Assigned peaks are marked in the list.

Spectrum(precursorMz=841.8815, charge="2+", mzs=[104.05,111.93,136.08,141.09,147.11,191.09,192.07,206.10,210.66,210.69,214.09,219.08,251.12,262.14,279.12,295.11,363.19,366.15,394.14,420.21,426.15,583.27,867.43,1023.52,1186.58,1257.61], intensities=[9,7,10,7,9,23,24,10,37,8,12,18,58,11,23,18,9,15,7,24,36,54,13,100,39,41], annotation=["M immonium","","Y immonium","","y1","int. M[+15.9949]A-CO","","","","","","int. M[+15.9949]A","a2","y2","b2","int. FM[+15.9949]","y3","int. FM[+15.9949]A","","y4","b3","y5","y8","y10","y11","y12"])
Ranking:
- MFM[+15.9949]AYGVNAVYGTDK - 0.55
- M[+15.9949]FMAYGVNAVYGTDK - 0.40
Too few site-determining ions to place the modification firmly.
Protein match: NAD-dependent malic enzyme 1 (mleA, P54572)
Position in protein: 278-292
Measured neutral mass: 1681.748 Da

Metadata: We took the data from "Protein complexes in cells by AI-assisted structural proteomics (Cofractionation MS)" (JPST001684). Sample source (organism): Bacillus subtilis subsp. subtilis str. 168. Sample details: strain: 168. Digested with trypsin. The experiment used Q Exactive as its mass spectrometer.